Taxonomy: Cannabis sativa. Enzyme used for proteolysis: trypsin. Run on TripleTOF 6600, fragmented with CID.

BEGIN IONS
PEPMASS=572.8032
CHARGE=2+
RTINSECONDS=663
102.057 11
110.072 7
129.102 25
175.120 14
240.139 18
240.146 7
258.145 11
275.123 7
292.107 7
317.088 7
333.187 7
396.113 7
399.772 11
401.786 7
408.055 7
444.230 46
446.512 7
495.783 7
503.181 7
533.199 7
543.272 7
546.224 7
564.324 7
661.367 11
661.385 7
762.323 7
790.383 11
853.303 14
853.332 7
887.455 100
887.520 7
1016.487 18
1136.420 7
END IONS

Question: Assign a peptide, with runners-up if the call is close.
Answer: KEPESQLASR 99%

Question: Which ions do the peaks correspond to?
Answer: 175.120 y1; 240.139 b2-H2O; 258.145 b2; 333.187 y3; 444.230 y8^2; 661.367 y6; 887.455 y8; 1016.487 y9

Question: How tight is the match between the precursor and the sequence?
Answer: The error is +3.0 ppm, given a calculated m/z of 572.8015.